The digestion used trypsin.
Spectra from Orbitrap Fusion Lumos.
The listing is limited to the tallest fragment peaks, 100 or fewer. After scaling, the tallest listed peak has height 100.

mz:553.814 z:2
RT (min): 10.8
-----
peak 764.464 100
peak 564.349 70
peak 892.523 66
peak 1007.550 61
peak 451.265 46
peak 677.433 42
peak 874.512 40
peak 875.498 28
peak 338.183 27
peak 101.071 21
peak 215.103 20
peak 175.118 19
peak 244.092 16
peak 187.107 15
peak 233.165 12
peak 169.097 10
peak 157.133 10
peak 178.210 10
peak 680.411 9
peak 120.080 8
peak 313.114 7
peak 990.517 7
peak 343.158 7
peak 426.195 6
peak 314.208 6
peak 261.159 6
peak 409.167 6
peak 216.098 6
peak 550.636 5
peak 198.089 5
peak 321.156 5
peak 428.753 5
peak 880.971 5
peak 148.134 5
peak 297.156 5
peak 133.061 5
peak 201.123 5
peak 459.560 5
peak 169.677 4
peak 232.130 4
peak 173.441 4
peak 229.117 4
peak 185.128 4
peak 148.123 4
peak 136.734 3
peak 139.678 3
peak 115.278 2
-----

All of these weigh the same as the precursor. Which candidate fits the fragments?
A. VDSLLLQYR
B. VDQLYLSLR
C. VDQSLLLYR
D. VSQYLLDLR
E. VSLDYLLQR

VDQSLLLYR, listed as C. Match counts for b and y ions: 5 for A, 6 for B, 10 for C, 3 for D and 3 for E.

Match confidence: firm, 99%
What each peak is:
101.07: immonium Q
175.12: y1
187.11: a2
198.09: internal QS-H2O
201.12: internal SL
215.10: b2
216.10: internal QS
244.09: internal DQ
314.21: internal SLL
321.16: y2-NH3
338.18: y2
343.16: b3
451.27: y3
564.35: y4
677.43: y5
764.46: y6
874.51: y7-H2O
875.50: y7-NH3
892.52: y7
990.52: y8-NH3
1007.55: y8